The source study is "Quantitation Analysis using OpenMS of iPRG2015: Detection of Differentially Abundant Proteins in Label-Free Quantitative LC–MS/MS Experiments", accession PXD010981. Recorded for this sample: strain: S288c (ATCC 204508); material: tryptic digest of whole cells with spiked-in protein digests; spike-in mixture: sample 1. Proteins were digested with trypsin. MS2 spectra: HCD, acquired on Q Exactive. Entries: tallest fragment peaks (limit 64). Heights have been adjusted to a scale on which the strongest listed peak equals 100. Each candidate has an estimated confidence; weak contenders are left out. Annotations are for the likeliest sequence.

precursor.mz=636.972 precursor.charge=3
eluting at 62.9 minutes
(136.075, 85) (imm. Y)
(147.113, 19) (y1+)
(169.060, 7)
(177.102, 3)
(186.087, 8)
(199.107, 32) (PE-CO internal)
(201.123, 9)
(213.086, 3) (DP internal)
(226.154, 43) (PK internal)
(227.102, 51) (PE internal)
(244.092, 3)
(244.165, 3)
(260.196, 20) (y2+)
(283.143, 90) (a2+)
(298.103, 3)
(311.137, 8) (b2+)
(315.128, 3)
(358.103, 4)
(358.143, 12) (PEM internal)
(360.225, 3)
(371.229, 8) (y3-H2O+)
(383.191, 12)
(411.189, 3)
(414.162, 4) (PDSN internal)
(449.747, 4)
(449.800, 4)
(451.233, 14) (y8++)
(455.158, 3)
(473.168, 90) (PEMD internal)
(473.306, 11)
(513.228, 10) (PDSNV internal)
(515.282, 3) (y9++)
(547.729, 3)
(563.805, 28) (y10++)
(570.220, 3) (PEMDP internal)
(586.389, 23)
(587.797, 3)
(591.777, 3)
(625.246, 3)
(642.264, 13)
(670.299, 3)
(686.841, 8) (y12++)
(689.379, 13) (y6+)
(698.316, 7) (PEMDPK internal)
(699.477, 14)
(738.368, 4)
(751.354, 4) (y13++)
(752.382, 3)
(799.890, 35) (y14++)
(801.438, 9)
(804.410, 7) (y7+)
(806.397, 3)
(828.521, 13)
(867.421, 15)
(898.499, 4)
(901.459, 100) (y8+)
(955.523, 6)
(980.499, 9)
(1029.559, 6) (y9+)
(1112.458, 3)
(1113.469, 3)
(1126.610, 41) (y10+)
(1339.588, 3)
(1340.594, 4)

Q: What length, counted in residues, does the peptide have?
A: The peptide is 16 residues long.

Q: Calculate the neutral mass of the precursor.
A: Evaluating 3 × (m/z − 1.00728) gives 1907.894 Da.

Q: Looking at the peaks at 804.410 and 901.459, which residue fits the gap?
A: gap=97.049; residue=proline (P); residue mass=97.053

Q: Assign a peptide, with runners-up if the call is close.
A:
- FYPEMDPKPDSNVEIK (almost certain)

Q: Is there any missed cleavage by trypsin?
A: Zero missed sites.

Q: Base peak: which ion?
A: m/z 901.459: y8+, the last 8 residues (PDSNVEIK), charge 1+.

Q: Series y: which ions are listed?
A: y1, y2, y6, y7, y8, y9, y10, y12, y13 and y14.